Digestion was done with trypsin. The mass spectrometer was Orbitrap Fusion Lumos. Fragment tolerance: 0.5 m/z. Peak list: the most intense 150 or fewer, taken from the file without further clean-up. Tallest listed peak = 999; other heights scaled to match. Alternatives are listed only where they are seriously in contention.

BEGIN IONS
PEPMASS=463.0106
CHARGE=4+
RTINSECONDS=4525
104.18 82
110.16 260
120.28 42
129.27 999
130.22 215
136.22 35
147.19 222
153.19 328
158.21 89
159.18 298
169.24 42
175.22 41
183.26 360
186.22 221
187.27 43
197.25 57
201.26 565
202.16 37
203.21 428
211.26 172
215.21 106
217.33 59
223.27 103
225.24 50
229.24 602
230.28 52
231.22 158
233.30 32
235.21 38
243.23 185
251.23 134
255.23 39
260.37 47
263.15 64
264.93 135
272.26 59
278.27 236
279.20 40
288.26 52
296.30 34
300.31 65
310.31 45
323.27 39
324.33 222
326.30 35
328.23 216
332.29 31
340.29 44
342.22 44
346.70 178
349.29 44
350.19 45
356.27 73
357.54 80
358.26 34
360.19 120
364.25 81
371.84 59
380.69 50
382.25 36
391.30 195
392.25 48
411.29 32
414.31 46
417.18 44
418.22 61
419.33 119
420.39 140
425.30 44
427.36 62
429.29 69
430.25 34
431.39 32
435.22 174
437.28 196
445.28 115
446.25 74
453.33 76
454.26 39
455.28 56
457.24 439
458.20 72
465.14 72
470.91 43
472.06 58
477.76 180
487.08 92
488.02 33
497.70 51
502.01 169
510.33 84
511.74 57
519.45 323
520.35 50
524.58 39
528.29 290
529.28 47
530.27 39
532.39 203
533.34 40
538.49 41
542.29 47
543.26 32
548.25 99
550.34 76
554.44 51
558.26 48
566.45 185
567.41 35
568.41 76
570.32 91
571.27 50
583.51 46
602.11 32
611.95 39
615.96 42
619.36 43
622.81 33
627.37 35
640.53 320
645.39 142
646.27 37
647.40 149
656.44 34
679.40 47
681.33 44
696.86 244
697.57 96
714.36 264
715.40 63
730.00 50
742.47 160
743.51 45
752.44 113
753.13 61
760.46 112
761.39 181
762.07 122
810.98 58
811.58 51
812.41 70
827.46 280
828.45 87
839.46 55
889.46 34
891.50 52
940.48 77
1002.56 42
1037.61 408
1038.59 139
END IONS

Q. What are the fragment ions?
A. 147.19: y1 +K, 278.27: y2 +M, 391.30: y3 +I, 528.29: y4 +H, 264.93: y4++, 714.36: y5 +W, 827.46: y6 +L, 1037.61: y8 +PI, 519.45: y8++, 640.53: y11++ +GGK, 696.86: y12++ +I, 761.39: y13++ +E, 229.24: b2 +PM, 328.23: b3 +V, 457.24: b4 +E, 570.32: b5 +I, 627.37: b6 +G, 812.41: b8 +GK, 510.33: y4-H2O, 201.26: a2, 104.18: M immonium, 110.16: H immonium, 159.18: W immonium, 392.25: y3 M+1, 458.20: b4 M+1, 529.28: y4 M+1, 715.40: y5 M+1, 828.45: y6 M+1, 1038.59: y8 M+1

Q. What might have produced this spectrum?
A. PMVEIGGKPILWHIMK, 99%

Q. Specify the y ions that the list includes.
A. y1, y2, y3, y4, y5, y6, y8, y11, y12 and y13.